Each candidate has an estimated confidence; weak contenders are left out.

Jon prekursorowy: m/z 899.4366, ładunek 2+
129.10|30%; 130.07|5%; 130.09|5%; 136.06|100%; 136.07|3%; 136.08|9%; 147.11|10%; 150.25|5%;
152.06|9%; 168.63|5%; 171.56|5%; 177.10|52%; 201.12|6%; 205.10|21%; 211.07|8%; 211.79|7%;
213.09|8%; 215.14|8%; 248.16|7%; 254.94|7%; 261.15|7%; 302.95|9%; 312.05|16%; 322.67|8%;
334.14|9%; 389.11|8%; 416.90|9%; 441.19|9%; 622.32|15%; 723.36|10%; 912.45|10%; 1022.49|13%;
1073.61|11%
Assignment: GFETLDLGNQTSWTTK
Assignment confidence: probable, 90%
Mods: none | Precursor mass error: +0.3 ppm | Matched intensity: 39% | Cleavages seen: 7 of 15 | Order taken from the database: G1-F2, T4-L7, G8-Q10, S12-T14
Interpreted peaks: 129.10 (y1-H2O) | 130.09 (y1-NH3) | 147.11 (y1) | 177.10 (a2) | 205.10 (b2) | 248.16 (y2) | 334.14 (b3) | 622.32 (y5) | 723.36 (y6) | 1022.49 (y9)

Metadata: Sample details: organism: Bacillus sp. Digest: trypsin.